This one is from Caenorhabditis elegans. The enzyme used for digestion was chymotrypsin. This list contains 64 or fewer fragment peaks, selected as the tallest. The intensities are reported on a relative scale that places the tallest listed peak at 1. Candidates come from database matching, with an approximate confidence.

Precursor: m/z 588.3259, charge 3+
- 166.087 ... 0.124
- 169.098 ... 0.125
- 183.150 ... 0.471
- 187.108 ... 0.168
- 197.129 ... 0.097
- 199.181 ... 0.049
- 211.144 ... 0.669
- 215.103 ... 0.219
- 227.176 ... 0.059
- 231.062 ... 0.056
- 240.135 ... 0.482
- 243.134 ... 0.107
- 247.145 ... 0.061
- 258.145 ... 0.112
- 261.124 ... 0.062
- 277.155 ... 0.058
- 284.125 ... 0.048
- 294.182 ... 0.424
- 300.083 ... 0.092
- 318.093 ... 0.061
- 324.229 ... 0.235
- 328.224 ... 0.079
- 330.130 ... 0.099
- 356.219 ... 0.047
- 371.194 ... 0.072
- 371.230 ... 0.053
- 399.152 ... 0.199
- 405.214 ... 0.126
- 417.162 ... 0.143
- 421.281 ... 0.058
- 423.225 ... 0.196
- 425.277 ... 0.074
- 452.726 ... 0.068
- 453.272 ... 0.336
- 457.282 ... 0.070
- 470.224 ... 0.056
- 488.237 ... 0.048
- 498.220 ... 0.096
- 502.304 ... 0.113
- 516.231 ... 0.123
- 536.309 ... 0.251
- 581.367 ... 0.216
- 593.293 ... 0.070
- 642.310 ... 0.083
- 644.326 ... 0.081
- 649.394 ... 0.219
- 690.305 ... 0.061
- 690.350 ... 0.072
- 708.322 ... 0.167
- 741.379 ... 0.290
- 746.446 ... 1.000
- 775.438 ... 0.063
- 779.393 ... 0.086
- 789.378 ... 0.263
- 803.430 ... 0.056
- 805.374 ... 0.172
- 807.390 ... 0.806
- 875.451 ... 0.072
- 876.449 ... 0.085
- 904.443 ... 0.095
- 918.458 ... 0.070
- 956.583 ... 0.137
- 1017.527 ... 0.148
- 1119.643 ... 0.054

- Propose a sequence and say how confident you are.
  #1 VDDSVKYPLPLIEKF [confident, 99%]

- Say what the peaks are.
  y1 (166.087); int. PL-CO (183.150); a2 (187.108); int. LI-CO (199.181); int. PL (211.144); b2 (215.103); int. LI (227.176); int. DD (231.062); int. EK-H2O (240.135); int. IE (243.134); int. EK (258.145); int. YP (261.124); y2-NH3 (277.155); y2 (294.182); int. DDS-H2O (300.083); int. DDS (318.093); int. LPL (324.229); b3 (330.130); int. LIE (356.219); int. IEK (371.230); b4-H2O (399.152); y3-H2O (405.214); b4 (417.162); int. PLPL (421.281); y3 (423.225); b8²⁺ (452.726); int. PLIE (453.272); a5 (488.237); b5-H2O (498.220); int. KYPL (502.304); b5 (516.231); y4 (536.309); int. PLIEK (581.367); b6 (644.326); y5 (649.394); y6 (746.446); a7 (779.393); b7-H2O (789.378); b7 (807.390); a8 (876.449); b8 (904.443); y8 (956.583); b9 (1017.527); y9 (1119.643)

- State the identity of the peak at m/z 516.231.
  Peak at m/z 516.231, assigned b5: the first 5 residues (VDDSV), charge 1+.

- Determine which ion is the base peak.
  That's y6 at m/z 746.446, in other words the last 6 residues (PLIEKF), charge 1+.

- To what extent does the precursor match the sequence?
  Calc. m/z 588.3257, error +0.3 ppm.

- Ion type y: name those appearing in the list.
  y1, y2, y3, y4, y5, y6, y8 and y9.